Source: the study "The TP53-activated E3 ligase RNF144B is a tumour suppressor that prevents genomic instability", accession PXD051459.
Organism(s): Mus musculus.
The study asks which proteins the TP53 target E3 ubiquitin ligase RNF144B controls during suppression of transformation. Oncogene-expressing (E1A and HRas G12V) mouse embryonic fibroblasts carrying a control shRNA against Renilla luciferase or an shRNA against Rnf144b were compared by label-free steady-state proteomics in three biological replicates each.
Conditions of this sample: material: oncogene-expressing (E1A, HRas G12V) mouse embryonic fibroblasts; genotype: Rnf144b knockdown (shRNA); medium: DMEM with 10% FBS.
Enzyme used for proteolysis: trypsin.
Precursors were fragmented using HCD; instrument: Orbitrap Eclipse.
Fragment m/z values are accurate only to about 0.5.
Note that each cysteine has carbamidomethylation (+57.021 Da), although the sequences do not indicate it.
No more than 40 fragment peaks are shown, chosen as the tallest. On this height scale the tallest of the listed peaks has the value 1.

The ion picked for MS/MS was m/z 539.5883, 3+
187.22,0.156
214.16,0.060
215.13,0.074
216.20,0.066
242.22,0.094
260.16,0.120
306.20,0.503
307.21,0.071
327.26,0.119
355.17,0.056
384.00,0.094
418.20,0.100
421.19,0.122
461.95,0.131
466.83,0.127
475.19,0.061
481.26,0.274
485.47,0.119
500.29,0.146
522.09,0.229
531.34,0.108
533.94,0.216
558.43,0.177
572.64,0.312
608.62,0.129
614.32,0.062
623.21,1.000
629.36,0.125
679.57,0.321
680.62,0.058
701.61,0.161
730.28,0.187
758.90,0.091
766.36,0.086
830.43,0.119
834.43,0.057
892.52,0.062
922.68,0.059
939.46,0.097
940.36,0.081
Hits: {"TGTITTFEHAHN[Deamidated]MR": "good"}
Mods: deamidation on N12
Molecular formula: C68H105N21O23S
Calculated monoisotopic mass: 1615.7413 Da
Precursor mass error: +1.1 ppm
Bonds covered: 10 of 13
Protein: Elongation factor 2 (Eef2, P58252)
Order not shown by the fragments: T1-G2, F7-E8, M13-R14
Ion assignments: y10²⁺ 623.21, y2 306.20, y11²⁺ 679.57, y9²⁺ 572.64, y8²⁺ 522.09, precursor-H2O³⁺ 533.94, y12²⁺ 730.28, y4 558.43, y5 629.36, y3 421.19, b3 260.16, y6²⁺ 384.00, b3-H2O 242.22, y6 766.36, b4-H2O 355.17